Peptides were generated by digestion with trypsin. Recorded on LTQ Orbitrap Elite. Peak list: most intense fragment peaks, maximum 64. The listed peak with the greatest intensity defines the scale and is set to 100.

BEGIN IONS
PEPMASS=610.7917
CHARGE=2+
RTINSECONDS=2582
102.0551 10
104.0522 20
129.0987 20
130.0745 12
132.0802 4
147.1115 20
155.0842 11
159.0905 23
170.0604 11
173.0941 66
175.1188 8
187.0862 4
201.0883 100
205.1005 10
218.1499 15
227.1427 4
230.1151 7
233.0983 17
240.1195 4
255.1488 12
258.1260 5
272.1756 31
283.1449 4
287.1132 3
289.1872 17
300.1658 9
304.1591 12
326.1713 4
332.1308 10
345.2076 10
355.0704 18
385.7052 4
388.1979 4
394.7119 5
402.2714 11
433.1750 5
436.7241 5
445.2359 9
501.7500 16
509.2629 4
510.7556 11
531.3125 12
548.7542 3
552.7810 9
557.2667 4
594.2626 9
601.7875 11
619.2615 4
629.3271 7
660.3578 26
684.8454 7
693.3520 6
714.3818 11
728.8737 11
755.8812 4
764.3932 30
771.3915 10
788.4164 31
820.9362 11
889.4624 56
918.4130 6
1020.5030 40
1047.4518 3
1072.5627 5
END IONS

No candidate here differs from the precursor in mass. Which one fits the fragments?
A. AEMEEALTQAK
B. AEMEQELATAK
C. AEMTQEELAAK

C - AEMTQEELAAK. b and y ion matches: 8 for A, 8 for B and 15 for C.

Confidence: high, 90%
Fragment annotation: {"y1": 147.11, "y2": 218.15, "y3": 289.19, "y4": 402.27, "y5": 531.31, "y6": 660.36, "y7": 788.42, "y7^2": 394.71, "y8": 889.46, "y8^2": 445.24, "y9": 1020.50, "y9^2": 510.76, "b2": 201.09, "b3": 332.13, "b4": 433.18, "y7-NH3": 771.39, "y7-H2O^2": 385.71, "y8-NH3^2": 436.72, "y9-H2O^2": 501.75, "a2": 173.09, "precursor-H2O^2": 601.79, "internal-TQ": 230.12, "immonium E": 102.06, "immonium M": 104.05}